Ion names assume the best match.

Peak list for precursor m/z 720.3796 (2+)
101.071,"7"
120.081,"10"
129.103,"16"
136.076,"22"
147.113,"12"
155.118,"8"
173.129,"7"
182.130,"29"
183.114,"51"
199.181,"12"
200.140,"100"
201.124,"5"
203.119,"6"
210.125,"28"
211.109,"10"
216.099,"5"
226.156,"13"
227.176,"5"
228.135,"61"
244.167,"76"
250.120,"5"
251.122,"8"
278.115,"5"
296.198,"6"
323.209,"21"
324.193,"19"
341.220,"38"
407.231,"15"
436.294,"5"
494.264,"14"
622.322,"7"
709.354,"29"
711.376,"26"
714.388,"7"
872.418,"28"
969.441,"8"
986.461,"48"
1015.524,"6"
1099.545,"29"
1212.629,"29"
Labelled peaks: 147.113 -> y1 +K | 244.167 -> y2 +P | 407.231 -> y3 +Y | 494.264 -> y4 +S | 622.322 -> y5 +Q | 709.354 -> y6 +S | 872.418 -> y7 +Y | 986.461 -> y8 +N | 1099.545 -> y9 +L | 1212.629 -> y10 +L | 228.135 -> b2 +QV | 341.220 -> b3 +L | 129.103 -> y1-H2O | 226.156 -> y2-H2O | 969.441 -> y8-NH3 | 210.125 -> b2-H2O | 211.109 -> b2-NH3 | 323.209 -> b3-H2O | 324.193 -> b3-NH3 | 436.294 -> b4-H2O | 714.388 -> b6-NH3 | 1015.524 -> b9-H2O | 101.071 -> a1 | 200.140 -> a2 | 711.376 -> prec-H2O^2 | 199.181 -> internal LL-CO | 216.099 -> internal SQ | 227.176 -> internal LL | 250.120 -> internal NY-CO | 278.115 -> internal NY | 136.076 -> Imm-Y
Proposed peptide: QVLLNYSQSYPK
Estimated confidence: 99%
Runners-up: none in contention
Mods: none | Bond coverage: 10 of 11 | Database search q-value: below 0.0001 | Neutral mass: 1438.745 Da | Residues whose order the peaks leave open: Q1-V2

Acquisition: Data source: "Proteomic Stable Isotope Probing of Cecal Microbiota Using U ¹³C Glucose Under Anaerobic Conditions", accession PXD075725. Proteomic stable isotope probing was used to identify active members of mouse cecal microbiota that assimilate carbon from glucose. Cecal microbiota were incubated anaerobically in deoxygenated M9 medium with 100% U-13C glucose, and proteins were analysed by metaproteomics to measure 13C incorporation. Sample details: organism: mouse cecal microbiota; treatment: 100% U-13C glucose labelling; medium: deoxygenated M9 medium with 0.3 g/L sodium thioglycolate; setting: anaerobic incubation. The digest was prepared with trypsin. Instrument: Orbitrap Fusion Lumos, HCD.